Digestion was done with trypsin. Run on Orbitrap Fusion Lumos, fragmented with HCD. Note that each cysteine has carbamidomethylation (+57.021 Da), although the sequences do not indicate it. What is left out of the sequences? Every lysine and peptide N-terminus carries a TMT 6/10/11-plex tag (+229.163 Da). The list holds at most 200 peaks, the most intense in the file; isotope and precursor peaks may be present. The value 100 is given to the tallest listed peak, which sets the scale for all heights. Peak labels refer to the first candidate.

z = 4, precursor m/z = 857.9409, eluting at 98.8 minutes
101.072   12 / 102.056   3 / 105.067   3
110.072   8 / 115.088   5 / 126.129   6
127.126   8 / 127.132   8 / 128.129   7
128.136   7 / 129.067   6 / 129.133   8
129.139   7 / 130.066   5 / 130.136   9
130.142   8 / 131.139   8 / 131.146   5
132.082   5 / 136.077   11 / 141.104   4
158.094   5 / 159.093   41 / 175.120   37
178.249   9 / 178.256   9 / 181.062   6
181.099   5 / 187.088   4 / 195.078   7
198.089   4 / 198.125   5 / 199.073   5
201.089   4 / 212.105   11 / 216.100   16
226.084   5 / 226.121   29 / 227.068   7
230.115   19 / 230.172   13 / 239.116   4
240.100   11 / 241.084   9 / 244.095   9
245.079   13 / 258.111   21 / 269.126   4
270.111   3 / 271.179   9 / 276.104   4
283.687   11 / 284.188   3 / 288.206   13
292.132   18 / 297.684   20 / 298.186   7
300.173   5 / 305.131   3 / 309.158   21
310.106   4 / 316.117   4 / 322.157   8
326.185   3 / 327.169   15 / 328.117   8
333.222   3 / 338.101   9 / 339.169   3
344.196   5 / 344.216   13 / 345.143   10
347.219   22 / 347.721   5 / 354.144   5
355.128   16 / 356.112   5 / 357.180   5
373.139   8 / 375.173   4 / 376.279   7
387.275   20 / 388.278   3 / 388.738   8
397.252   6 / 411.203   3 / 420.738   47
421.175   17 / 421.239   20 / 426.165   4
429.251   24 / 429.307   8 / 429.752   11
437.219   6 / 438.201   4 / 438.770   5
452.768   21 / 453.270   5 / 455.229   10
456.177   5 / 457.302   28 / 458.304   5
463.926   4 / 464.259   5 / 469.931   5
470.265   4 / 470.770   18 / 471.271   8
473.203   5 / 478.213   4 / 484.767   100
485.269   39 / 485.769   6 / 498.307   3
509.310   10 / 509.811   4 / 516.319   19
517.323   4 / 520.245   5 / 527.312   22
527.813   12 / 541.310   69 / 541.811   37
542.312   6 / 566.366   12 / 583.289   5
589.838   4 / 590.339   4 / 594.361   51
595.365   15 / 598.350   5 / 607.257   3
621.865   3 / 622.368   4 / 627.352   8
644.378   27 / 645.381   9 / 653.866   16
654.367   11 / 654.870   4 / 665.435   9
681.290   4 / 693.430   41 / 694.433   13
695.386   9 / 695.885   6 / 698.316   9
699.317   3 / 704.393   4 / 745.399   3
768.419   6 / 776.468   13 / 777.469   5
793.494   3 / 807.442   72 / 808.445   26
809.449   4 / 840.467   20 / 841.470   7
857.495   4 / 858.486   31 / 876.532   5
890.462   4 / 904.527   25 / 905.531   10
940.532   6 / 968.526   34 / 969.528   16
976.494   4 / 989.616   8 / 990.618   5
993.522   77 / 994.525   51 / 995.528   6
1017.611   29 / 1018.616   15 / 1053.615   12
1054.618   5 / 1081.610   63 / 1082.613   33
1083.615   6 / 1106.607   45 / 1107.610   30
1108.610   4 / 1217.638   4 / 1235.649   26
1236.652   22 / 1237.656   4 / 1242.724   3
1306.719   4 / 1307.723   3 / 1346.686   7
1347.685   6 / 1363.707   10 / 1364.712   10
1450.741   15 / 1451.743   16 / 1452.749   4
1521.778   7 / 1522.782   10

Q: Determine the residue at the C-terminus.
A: Arginine, written R.

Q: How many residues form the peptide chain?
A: Length: 26 residues.

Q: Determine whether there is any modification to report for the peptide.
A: Yes. Modification entry: oxidation on M5.

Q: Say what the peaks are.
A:
y1: 175.12
y2: 288.21
y3: 387.28
y4: 516.32
y5: 644.38
y6: 807.44
y7: 993.52
y8: 1106.61
y9: 1235.65
y10: 1363.71
y11: 1450.74
y12: 1521.78
b1: 344.22
b2: 457.30
b3: 594.36
b3^2: 297.68
b4: 693.43
b4^2: 347.22
b5: 840.47
b5^2: 420.74
b6: 968.53
b6^2: 484.77
b7: 1081.61
b7^2: 541.31
b8^2: 589.84
b9: 1306.72
b9^2: 653.87
b10^2: 704.39
b11^2: 768.42
y1-NH3: 158.09
y2-NH3: 271.18
y4-H2O: 498.31
y5-NH3: 627.35
y7-NH3: 976.49
y9-H2O: 1217.64
y10-NH3: 1346.69
b5-CH4SO: 776.47
b6-CH4SO: 904.53
b7-CH4SO: 1017.61
b9-CH4SO: 1242.72
b10-H2O^2: 695.39
a2: 429.31
a3: 566.37
a4: 665.44
a6: 940.53
a7: 1053.62
internal-SQ-H2O: 198.09
internal-PQ-CO: 198.13
internal-EA: 201.09
internal-QT-H2O: 212.11
internal-SQ: 216.10
internal-PQ: 226.12
internal-DE-H2O: 227.07
internal-QT: 230.12
internal-QE-H2O: 240.10
internal-QD: 244.10
internal-DE: 245.08
internal-QE: 258.11
internal-M(ox)Q: 276.10
internal-YQ: 292.13
internal-LW: 300.17
internal-PQT-H2O: 309.16
internal-DEA: 316.12
internal-PQT: 327.17
internal-QEV-H2O: 339.17
internal-SQE: 345.14
internal-QDE-H2O: 355.13
internal-QEV: 357.18
internal-QDE: 373.14
internal-VM(ox)Q: 375.17
internal-YQE: 421.18
internal-PQTQ: 455.23
internal-QEVL: 470.27
internal-TQQD: 473.20
internal-WYQ: 478.21
internal-YQEV: 520.25
internal-PQTQQ: 583.29
internal-WYQE: 607.26
internal-PQTQQD: 698.32
imm. Q: 101.07
imm. E: 102.06
imm. H: 110.07
imm. Y: 136.08
imm. W: 159.09
tag ion: 230.17
reporter ion: 126.13
reporter ion: 127.13
reporter ion: 127.13
reporter ion: 128.13
reporter ion: 128.14
reporter ion: 129.13
reporter ion: 129.14
reporter ion: 130.14
reporter ion: 130.14
reporter ion: 131.14
reporter ion: 131.15
b3^2 13C: 298.19
b4^2 13C: 347.72
y3 13C: 388.28
b5^2 13C: 421.24
b2 13C: 458.30
b6^2 13C: 485.27
b6^2 13C2: 485.77
y4 13C: 517.32
b7^2 13C: 541.81
b7^2 13C2: 542.31
b8^2 13C: 590.34
b3 13C: 595.37
y5 13C: 645.38
b9^2 13C: 654.37
b9^2 13C2: 654.87
b4 13C: 694.43
b10-H2O^2 13C: 695.89
internal-PQTQQD 13C: 699.32
b5-CH4SO 13C: 777.47
y6 13C: 808.45
y6 13C2: 809.45
b5 13C: 841.47
b6-CH4SO 13C: 905.53
b6 13C: 969.53
y7 13C: 994.53
y7 13C2: 995.53
b7-CH4SO 13C: 1018.62
a7 13C: 1054.62
b7 13C: 1082.61
b7 13C2: 1083.62
y8 13C: 1107.61
y8 13C2: 1108.61
y9 13C: 1236.65
y9 13C2: 1237.66
b9 13C: 1307.72
y10-NH3 13C: 1347.69
y10 13C: 1364.71
y11 13C: 1451.74
y11 13C2: 1452.75
y12 13C: 1522.78

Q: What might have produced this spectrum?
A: NLHVM(ox)QLPQTQQDEASQELWYQEVLR
Estimated confidence: 0.99